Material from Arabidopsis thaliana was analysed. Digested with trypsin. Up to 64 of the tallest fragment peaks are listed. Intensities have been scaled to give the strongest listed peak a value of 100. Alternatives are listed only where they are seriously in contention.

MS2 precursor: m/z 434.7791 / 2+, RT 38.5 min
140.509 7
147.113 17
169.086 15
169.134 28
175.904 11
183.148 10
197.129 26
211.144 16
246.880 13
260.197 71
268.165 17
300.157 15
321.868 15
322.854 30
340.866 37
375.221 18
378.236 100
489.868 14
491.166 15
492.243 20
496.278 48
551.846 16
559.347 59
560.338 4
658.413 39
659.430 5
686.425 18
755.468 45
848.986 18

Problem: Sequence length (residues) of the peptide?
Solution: The peptide is 8 residues long.

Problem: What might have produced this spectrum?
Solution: IPVALDLK
Estimated probability: 99%

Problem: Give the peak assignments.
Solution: 147.11 (y1); 169.13 (PV-CO internal); 183.15 (a2); 197.13 (PV internal); 211.14 (b2); 260.20 (y2); 268.17 (PVA internal); 300.16 (ALD internal); 375.22 (y3); 378.24 (y7^2+); 496.28 (PVALD internal); 559.35 (y5); 658.41 (y6); 755.47 (y7)

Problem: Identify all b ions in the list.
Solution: b2.

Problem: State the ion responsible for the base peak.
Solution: That's y7^2+ at m/z 378.236, in other words the last 7 residues (PVALDLK), charge 2+.

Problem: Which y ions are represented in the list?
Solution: y1, y2, y3, y5, y6 and y7.

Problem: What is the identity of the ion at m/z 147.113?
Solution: m/z 147.113 is y1: the last residue (K), charge 1+.